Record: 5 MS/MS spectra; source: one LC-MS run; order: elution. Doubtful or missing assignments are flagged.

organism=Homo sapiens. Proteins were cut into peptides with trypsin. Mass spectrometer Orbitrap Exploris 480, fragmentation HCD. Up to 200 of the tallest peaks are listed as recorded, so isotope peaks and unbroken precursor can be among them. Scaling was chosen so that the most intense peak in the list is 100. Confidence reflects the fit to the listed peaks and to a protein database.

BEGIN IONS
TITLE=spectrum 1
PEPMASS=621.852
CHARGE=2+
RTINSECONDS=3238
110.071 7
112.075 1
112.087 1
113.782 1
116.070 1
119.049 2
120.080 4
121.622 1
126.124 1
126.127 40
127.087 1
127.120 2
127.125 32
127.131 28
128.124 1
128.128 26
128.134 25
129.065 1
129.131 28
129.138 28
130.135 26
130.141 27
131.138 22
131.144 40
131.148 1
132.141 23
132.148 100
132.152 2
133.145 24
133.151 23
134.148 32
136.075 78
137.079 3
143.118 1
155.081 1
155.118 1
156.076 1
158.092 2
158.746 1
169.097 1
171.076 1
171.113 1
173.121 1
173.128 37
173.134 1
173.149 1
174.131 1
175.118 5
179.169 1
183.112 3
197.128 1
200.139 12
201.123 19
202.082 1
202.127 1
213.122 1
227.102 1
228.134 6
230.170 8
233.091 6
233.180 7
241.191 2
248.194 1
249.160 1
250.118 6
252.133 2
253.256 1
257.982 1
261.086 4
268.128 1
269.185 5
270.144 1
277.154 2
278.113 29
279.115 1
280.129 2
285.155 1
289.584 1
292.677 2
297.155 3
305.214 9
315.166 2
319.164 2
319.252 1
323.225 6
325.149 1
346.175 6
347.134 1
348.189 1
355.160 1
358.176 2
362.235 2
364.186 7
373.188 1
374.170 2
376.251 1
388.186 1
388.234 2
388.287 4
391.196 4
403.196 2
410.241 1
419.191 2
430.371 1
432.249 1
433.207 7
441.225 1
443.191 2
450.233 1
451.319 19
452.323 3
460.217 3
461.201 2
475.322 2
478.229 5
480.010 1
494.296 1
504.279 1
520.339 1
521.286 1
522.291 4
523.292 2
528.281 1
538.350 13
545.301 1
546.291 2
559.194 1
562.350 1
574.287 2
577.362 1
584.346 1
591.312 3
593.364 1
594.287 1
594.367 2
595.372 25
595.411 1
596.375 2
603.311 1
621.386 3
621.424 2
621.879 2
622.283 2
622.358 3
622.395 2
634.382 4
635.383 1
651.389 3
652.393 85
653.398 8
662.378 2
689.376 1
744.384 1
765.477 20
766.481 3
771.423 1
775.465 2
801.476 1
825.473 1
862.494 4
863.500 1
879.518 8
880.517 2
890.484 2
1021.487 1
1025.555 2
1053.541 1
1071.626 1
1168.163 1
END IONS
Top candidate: SLYNLGGSK(+304.21)
Conf.: 99%
Modified residues: a TMTpro tag on K9; Bonds covered: 7 of 8
Fragment assignments: 126.124 reporter; 126.127 reporter; 127.120 reporter; 127.125 reporter; 127.131 reporter; 128.124 reporter; 128.128 reporter; 128.134 reporter; 129.131 reporter; 129.138 reporter; 130.135 reporter; 130.141 reporter; 131.138 reporter; 131.144 reporter; 131.148 reporter; 132.141 reporter; 132.148 reporter; 132.152 reporter; 133.145 reporter; 133.151 reporter; 134.148 reporter; 136.075 immonium Y; 137.079 immonium Y isotope; 143.118 LG-CO internal; 171.113 LG internal; 173.128 a2+; 174.131 a2+ isotope; 183.112 b2-H2O+; 200.139 NL-CO internal; 201.123 b2+; 202.082 GGS internal; 202.127 b2+ isotope; 228.134 NL internal; 249.160 LY-CO internal; 250.118 YN-CO internal; 277.154 LY internal; 278.113 YN internal; 279.115 YN internal isotope; 285.155 NLG internal; 305.214 whole tag; 315.166 LGGS internal; 346.175 b3-H2O+; 364.186 b3+; 391.196 LYN internal; 450.233 a4+; 451.319 y1+; 452.323 y1+ isotope; 460.217 b4-H2O+; 461.201 b4-NH3+; 478.229 b4+; 504.279 LYNL internal; 520.339 y2-H2O+; 538.350 y2+; 574.287 b5-NH3+; 577.362 y3-H2O+; 591.312 b5+; 595.372 y3+; 596.375 y3+ isotope; 634.382 y4-H2O+; 635.383 y4-H2O+ isotope; 652.393 y4+; 653.398 y4+ isotope; 765.477 y5+; 766.481 y5+ isotope; 862.494 y6-NH3+; 863.500 y6-NH3+ isotope; 879.518 y6+; 880.517 y6+ isotope; 1025.555 y7-NH3+

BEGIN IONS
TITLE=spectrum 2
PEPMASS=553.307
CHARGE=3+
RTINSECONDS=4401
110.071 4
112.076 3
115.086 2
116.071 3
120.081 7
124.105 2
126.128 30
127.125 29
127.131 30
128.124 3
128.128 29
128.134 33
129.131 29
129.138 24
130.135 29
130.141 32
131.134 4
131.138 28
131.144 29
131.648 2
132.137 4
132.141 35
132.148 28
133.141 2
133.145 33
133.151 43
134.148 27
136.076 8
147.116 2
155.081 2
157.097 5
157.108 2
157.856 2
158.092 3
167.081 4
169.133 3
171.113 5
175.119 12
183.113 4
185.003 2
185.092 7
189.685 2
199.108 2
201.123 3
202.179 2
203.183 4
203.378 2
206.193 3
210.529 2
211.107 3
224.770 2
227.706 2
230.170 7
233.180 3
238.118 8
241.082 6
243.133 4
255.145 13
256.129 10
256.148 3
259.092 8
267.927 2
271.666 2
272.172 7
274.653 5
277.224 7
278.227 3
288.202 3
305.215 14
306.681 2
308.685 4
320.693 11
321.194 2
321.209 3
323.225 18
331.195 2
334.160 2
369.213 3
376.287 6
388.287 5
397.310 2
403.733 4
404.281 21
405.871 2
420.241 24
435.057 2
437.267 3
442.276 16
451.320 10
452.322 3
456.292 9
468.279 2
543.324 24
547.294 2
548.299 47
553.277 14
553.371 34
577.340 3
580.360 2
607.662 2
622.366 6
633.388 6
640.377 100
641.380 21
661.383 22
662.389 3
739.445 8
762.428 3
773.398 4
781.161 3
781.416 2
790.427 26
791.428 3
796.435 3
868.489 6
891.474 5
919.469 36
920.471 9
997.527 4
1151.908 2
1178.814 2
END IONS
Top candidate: (+304.21)-N(+0.98)QLEEVPSALPR
Conf.: 98%
Modified residues: a TMTpro tag on the N-terminus and deamidation on N1; Bonds covered: 10 of 11
Fragment assignments: 126.128 reporter; 127.125 reporter; 127.131 reporter; 128.124 reporter; 128.128 reporter; 128.134 reporter; 129.131 reporter; 129.138 reporter; 130.135 reporter; 130.141 reporter; 131.134 reporter; 131.138 reporter; 131.144 reporter; 132.137 reporter; 132.141 reporter; 132.148 reporter; 133.141 reporter; 133.145 reporter; 133.151 reporter; 134.148 reporter; 157.097 PS-CO internal; 157.108 y1-H2O+; 158.092 y1-NH3+; 167.081 PS-H2O internal; 175.119 y1+; 185.092 PS internal; 238.118 PSA-H2O internal; 241.082 EE-H2O internal; 243.133 LE internal; 255.145 y2-NH3+; 256.129 PSA internal; 256.148 y2-NH3+ isotope; 259.092 EE internal; 272.172 y2+; 305.215 whole tag; 320.693 y6++; 321.194 y6++ isotope; 369.213 PSAL internal; 420.241 b1+; 456.292 y4+; 543.324 y5+; 548.299 b2+; 622.366 y6-H2O+; 633.388 a3+; 640.377 y6+; 641.380 y6+ isotope; 661.383 b3+; 662.389 b3+ isotope; 739.445 y7+; 762.428 a4+; 773.398 b4-NH3+; 790.427 b4+; 791.428 b4+ isotope; 868.489 y8+; 891.474 a5+; 919.469 b5+; 920.471 b5+ isotope; 997.527 y9+

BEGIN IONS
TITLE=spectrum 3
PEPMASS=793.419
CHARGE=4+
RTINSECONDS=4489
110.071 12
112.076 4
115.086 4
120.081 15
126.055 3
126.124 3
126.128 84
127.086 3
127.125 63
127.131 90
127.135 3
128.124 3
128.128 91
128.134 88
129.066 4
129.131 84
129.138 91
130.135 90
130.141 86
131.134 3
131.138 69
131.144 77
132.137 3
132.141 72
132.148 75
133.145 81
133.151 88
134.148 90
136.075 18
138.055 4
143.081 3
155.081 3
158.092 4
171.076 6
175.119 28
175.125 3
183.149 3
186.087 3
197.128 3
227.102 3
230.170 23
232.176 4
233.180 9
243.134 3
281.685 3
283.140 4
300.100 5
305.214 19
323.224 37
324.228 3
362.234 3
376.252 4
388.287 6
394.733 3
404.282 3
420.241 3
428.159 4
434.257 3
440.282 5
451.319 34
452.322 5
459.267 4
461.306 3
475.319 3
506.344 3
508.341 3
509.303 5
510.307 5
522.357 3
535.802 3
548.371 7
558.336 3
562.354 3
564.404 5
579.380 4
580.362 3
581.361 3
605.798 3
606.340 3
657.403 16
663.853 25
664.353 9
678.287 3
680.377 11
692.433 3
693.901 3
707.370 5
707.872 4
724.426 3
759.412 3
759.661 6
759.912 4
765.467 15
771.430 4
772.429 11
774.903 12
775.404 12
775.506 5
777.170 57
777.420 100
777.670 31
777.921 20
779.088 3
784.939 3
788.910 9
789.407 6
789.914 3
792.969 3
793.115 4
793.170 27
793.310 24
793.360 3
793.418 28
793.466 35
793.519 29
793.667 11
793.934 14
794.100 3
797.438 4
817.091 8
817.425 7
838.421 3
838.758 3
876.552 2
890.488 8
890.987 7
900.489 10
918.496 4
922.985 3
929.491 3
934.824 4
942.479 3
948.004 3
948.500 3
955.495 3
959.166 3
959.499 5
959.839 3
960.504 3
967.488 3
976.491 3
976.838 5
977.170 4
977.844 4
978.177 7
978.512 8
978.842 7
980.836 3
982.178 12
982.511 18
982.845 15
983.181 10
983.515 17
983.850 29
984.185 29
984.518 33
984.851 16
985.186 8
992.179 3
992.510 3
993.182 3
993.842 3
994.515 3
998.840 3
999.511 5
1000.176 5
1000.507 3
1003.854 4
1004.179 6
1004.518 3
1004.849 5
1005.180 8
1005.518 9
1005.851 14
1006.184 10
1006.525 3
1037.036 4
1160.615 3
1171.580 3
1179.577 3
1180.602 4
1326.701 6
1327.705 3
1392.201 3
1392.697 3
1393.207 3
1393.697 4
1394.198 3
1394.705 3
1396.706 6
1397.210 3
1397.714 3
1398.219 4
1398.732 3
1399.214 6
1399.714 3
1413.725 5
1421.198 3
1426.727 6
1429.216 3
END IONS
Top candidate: (+304.21)-TRPEFYLN(+0.98)SYM(+15.99)NK(+304.21)QDVVNAVR as its M+1 isotope
Conf.: 90%
Modified residues: a TMTpro tag on the N-terminus, deamidation on N8, oxidation on M11 and a TMTpro tag on K13; Bonds covered: 13 of 20
Fragment assignments: 120.081 immonium F; 126.124 reporter; 126.128 reporter; 127.125 reporter; 127.131 reporter; 127.135 reporter; 128.124 reporter; 128.128 reporter; 128.134 reporter; 129.131 reporter; 129.138 reporter; 130.135 reporter; 130.141 reporter; 131.134 reporter; 131.138 reporter; 131.144 reporter; 132.137 reporter; 132.141 reporter; 132.148 reporter; 133.145 reporter; 133.151 reporter; 134.148 reporter; 136.075 immonium Y; 158.092 y1-NH3+; 175.119 y1+; 281.685 b2++; 305.214 whole tag; 394.733 b4++; 459.267 y4+; 558.336 y5+; 606.340 b7++; 657.403 y6+; 663.853 b8++; 664.353 b8++ isotope; 707.370 b9++; 707.872 b9++ isotope; 771.430 b4-NH3+; 772.429 y7+; 777.170 precursor-CH4SO++++; 777.420 precursor-CH4SO++++ isotope; 777.670 precursor-CH4SO++++ 2nd isotope; 777.921 precursor-CH4SO++++ 3rd isotope; 793.170 precursor++++; 793.418 precursor++++ isotope; 793.667 precursor++++ 2nd isotope; 797.438 y11++; 838.421 b15+++; 838.758 b15+++ isotope; 900.489 y8+; 918.496 b5-NH3+; 942.479 b18+++; 1326.701 b8+; 1327.705 b8+ isotope; 1396.706 b9-NH3+; 1397.714 b9-NH3+ isotope; 1413.725 b9+

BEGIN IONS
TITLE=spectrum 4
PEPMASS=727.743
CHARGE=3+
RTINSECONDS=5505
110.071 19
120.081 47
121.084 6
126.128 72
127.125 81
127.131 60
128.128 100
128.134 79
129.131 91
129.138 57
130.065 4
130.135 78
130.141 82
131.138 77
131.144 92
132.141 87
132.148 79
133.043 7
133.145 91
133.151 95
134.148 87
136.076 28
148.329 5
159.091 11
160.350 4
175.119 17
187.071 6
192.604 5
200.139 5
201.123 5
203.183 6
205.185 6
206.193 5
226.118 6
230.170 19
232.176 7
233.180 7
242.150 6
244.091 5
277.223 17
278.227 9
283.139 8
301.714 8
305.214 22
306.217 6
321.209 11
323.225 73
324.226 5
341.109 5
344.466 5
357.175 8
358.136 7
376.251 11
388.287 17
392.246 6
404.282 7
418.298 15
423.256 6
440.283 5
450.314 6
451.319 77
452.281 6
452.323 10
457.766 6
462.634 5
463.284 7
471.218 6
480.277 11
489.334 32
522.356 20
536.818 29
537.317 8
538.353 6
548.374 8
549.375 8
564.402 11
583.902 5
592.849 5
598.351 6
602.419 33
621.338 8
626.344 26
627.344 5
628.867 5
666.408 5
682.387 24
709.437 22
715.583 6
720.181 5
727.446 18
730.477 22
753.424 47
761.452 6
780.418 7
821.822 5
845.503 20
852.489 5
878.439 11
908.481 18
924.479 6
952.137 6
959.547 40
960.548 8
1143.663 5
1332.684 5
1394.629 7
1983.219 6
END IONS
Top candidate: (+304.21)-ALLQDNIADAVAC(+57.02)AK(+304.21)
Conf.: 99%
Modified residues: a TMTpro tag on the N-terminus, carbamidomethylation on C13 and a TMTpro tag on K15; Bonds covered: 12 of 14; Peptide ends: one end was not made by the enzyme
Fragment assignments: 126.128 reporter; 127.125 reporter; 127.131 reporter; 128.128 reporter; 128.134 reporter; 129.131 reporter; 129.138 reporter; 130.135 reporter; 130.141 reporter; 131.138 reporter; 131.144 reporter; 132.141 reporter; 132.148 reporter; 133.043 immonium C(cam); 133.145 reporter; 133.151 reporter; 134.148 reporter; 242.150 AVA internal; 305.214 whole tag; 306.217 whole tag isotope; 357.175 LQD internal; 358.136 QDN internal; 376.251 b1+; 451.319 y1+; 452.323 y1+ isotope; 471.218 LQDN internal; 489.334 b2+; 522.356 y2+; 602.419 b3+; 682.387 y3+; 730.477 b4+; 753.424 y4+; 845.503 b5+; 852.489 y5+; 959.547 b6+; 960.548 b6+ isotope; 1143.663 b8+

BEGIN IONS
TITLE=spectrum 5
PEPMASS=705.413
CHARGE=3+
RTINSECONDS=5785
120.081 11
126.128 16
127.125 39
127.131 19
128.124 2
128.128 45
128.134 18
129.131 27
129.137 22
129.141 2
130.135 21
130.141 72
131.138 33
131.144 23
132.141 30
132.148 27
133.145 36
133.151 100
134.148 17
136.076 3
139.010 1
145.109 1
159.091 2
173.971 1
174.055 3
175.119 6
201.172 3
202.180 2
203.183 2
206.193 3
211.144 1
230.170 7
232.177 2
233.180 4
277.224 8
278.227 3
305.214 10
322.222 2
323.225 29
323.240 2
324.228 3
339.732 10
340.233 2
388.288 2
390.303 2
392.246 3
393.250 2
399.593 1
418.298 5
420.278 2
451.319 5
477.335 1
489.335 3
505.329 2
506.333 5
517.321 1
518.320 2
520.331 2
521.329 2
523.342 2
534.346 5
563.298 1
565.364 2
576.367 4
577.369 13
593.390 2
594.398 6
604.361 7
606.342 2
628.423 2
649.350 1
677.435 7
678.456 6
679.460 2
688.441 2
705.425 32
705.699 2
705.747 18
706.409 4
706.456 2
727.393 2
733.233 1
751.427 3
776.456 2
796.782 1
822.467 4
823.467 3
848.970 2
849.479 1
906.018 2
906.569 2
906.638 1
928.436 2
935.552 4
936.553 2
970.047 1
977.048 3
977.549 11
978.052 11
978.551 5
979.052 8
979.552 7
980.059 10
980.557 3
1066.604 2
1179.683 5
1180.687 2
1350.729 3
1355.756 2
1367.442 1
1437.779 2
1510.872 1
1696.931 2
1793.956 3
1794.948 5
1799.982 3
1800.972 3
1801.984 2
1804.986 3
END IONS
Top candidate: (+304.21)-LADFALLC(+57.02)LDGK(+304.21)R(+14.02)
Conf.: 25%
Alternative assignments: (+304.21)-LADFALLC(+57.02)LD(+14.02)GK(+304.21)R 15%
Same sequence; the site is what is uncertain.
Fragment assignments, taking the likeliest candidate: 120.081 immonium F; 126.128 reporter; 127.125 reporter; 127.131 reporter; 128.124 reporter; 128.128 reporter; 128.134 reporter; 129.131 reporter; 129.137 reporter; 129.141 reporter; 130.135 reporter; 130.141 reporter; 131.138 reporter; 131.144 reporter; 132.141 reporter; 132.148 reporter; 133.145 reporter; 133.151 reporter; 134.148 reporter; 305.214 whole tag; 339.732 y3++; 340.233 y3++ isotope; 390.303 a1+; 418.298 b1+; 489.335 b2+; 576.367 a3+; 604.361 b3+; 678.456 y3+; 679.460 y3+ isotope; 751.427 b4+; 776.456 y4-NH3+; 822.467 b5+; 823.467 b5+ isotope; 848.970 y12++; 849.479 y12++ isotope; 906.569 y5+; 935.552 b6+; 936.553 b6+ isotope; 1066.604 y6+; 1179.683 y7+; 1180.687 y7+ isotope; 1510.872 y10+; 1696.931 y12+